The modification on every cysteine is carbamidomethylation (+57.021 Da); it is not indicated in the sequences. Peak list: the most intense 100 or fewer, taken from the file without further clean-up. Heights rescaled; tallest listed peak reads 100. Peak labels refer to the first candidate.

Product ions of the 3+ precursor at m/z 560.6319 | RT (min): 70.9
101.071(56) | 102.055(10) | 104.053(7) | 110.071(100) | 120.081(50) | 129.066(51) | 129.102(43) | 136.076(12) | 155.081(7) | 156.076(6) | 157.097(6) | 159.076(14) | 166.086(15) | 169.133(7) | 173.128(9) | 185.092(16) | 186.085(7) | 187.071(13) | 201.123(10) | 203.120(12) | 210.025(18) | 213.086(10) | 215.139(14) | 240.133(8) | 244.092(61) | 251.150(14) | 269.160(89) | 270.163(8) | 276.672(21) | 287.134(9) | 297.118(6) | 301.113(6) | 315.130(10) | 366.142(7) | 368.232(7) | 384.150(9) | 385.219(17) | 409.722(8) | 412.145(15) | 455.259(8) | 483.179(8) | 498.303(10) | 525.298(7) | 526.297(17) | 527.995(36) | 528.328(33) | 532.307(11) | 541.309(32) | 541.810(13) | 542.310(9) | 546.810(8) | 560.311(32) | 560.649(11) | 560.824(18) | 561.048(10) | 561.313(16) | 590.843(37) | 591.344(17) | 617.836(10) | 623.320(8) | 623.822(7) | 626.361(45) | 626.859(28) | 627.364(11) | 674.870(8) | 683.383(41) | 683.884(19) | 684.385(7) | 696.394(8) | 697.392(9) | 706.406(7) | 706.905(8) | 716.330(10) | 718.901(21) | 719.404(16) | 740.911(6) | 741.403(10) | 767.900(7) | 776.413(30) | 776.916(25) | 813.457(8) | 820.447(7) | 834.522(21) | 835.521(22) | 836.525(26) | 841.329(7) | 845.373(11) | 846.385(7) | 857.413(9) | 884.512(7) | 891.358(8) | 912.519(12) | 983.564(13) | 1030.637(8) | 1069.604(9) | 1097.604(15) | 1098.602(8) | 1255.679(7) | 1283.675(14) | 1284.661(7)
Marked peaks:
  269.160 y2 +HL
  368.232 y3 +V
  455.259 y4 +S
  526.297 y5 +A
  541.309 y10^2
  590.843 y11^2 +V
  626.361 y12^2 +A
  683.383 y13^2 +N
  718.901 y14^2 +A
  776.413 y15^2 +D
  129.066 b2 +GA
  244.092 b3 +D
  315.130 b4 +A
  251.150 y2-H2O
  532.307 y10-H2O^2
  674.870 y13-NH3^2
  767.900 y15-NH3^2
  297.118 b4-H2O
  412.145 b5-NH3
  483.179 b6-NH3
  101.071 a2
  287.134 a4
  159.076 internal AS
  173.128 internal VT-CO
  186.085 internal AN
  187.071 internal AD
  201.123 internal VT
  301.113 internal DAN
  110.071 immonium H
  270.163 y2+i
  541.810 y10^2+i
  542.310 y10^2+2i
  591.344 y11^2+i
  626.859 y12^2+i
  627.364 y12^2+2i
  683.884 y13^2+i
  684.385 y13^2+2i
  719.404 y14^2+i
  776.916 y15^2+i
Best candidate: GADANAVTRQGIASVHL
Assignment confidence: almost certain
Mods: none; Theoretical neutral mass: 1678.8751 Da; Error: -0.7 ppm; Matched intensity: 53%; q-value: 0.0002; Protein: Ankyrin-3 (ANK3, Q12955); Species: Homo sapiens; Measured neutral mass: 1678.874 Da

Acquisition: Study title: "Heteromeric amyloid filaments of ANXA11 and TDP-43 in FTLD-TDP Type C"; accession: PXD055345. The origin of the sample is Homo sapiens. Sample details: material: prefrontal cortex, sarkosyl-insoluble filament extract; clinical group: FTLD-TDP type C; extract: sarkosyl-insoluble, chymotrypsin digest; fraction: 4. The proteins were cleaved with chymotrypsin. MS2 spectra: HCD, acquired on Q Exactive Plus.